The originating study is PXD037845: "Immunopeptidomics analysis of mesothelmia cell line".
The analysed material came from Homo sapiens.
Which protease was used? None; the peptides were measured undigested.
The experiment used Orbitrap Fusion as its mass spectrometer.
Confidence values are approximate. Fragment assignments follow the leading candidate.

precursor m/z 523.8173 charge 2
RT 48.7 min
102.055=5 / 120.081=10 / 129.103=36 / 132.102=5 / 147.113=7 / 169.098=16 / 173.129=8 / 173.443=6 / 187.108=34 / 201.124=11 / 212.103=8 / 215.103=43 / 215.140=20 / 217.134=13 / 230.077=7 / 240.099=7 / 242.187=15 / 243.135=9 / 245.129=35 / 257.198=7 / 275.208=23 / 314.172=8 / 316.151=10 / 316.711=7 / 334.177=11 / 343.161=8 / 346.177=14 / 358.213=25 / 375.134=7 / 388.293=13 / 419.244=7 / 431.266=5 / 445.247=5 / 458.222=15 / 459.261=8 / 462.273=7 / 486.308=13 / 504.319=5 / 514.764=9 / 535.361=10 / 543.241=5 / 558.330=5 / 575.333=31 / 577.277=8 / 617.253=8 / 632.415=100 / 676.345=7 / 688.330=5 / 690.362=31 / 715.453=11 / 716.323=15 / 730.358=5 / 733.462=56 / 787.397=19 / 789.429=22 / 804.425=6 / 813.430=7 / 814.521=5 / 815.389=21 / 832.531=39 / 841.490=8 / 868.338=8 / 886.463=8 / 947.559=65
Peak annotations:
- 147.113: y(1)
- 275.208: y(2)
- 388.293: y(3)
- 535.361: y(4)
- 632.415: y(5)
- 316.711: y(5)²⁺
- 733.462: y(6)
- 832.531: y(7)
- 947.559: y(8)
- 215.103: b(2)
- 314.172: b(3)
- 129.103: y(1)-H2O
- 257.198: y(2)-H2O
- 715.453: y(6)-H2O
- 814.521: y(7)-H2O
- 187.108: a(2)
- 173.129: internal VT-CO
- 201.124: internal VT
- 217.134: internal PF-CO
- 242.187: internal IK
- 245.129: internal PF
- 316.151: internal DVT
- 346.177: internal TPF
- 358.213: internal PFI
- 445.247: internal VTPF
- 459.261: internal TPFI
- 486.308: internal PFIK
- 120.081: imm F
First choice: VDVTPFIKK
Conf.: near certain, 99%
Mods: none; Chemical formula: C50H83N11O13; Calculated mass: 1045.6172 Da; Mass error: +2.7 ppm; Share of listed intensity explained: 63%; Backbone bonds with an ion: 8 of 8; Source protein: Protein O-GlcNAcase (OGA, O60502); Position in protein: 784-792; Protein's organism: Homo sapiens; Precursor neutral mass: 1045.620 Da; Order taken from the database: none